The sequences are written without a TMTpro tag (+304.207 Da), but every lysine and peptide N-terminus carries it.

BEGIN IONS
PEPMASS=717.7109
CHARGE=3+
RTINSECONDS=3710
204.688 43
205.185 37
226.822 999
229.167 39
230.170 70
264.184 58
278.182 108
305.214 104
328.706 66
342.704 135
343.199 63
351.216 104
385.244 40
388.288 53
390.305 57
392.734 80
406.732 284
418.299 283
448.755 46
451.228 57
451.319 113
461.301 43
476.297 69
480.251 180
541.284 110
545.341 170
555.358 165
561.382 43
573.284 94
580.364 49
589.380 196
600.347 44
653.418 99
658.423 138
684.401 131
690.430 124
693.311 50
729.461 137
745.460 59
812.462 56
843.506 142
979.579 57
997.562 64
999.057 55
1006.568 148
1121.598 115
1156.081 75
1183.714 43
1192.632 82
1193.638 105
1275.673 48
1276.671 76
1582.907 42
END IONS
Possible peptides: {"LHEQM(+15.99)ADYNALGITVR": "99%"}
Modified residues: oxidation on M5 | Formula: C87[13C]7H152N24[15N]2O29S | Precursor mass error: -0.3 ppm | Matched intensity: 47% | Backbone bonds with an ion: 11 of 15 | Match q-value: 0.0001 | Residues whose order the peaks leave open: G12-R16
Peak assignments: 545.341 = y5 | 658.423 = y6 | 729.461 = y7 | 843.506 = y8 | 1006.568 = y9 | 1121.598 = y10 | 1192.632 = y11 | 418.299 = b1 | 555.358 = b2 | 278.182 = b2(2+) | 684.401 = b3 | 342.704 = b3(2+) | 812.462 = b4 | 406.732 = b4(2+) | 480.251 = b5(2+) | 573.284 = b7(2+) | 1275.673 = y12-CH4SO | 390.305 = a1 | 385.244 = int LGIT | 305.214 = intact tag | 1193.638 = y11 isotope

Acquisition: The proteins underwent trypsin digestion. Instrument = Orbitrap Fusion Lumos.